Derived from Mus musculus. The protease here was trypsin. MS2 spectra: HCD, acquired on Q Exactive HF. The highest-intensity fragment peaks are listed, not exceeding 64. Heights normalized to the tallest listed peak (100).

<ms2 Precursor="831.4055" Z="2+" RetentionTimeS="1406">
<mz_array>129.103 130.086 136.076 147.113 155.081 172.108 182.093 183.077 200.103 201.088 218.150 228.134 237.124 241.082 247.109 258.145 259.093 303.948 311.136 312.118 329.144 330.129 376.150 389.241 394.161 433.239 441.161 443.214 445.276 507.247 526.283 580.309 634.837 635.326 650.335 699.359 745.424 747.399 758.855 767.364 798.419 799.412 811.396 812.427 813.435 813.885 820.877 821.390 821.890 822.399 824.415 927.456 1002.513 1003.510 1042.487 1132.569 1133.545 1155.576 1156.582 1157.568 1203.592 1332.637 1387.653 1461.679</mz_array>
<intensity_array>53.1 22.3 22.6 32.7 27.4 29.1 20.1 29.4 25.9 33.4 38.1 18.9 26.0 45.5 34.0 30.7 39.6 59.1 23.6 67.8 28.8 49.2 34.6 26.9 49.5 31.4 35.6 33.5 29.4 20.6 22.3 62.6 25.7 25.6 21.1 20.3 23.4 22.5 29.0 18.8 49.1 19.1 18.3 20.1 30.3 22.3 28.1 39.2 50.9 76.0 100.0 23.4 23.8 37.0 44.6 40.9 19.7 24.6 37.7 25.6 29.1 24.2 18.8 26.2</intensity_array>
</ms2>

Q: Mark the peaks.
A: 147.113 y(1) +K, 798.419 y(6), 927.456 y(7) +E, 1042.487 y(8) +D, 1155.576 y(9) +L, 634.837 y(10)(2+) +L, 699.359 y(11)(2+) +E, 394.161 b(3) +YTE, 507.247 b(4) +L, 1157.568 b(9), 1387.653 b(11) +TE, 129.103 y(1)-H2O, 130.086 y(1)-NH3, 258.145 y(2)-NH3, 247.109 b(2)-H2O, 376.150 b(3)-H2O, 237.124 a(2), 822.399 precursor-H2O(2+), 136.076 Imm-Y

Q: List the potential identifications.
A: YTELLDEHRTEQK, strong

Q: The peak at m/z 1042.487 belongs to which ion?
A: The peak at m/z 1042.487 is assigned to y(8), which represents the last 8 residues (DEHRTEQK), charge 1+.

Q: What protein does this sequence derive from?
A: Beta-taxilin (Txlnb, Q8VBT1), residues 172 to 184.

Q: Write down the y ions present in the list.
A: y1, y6, y7, y8, y9, y10 and y11.

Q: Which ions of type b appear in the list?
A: b3, b4, b9 and b11.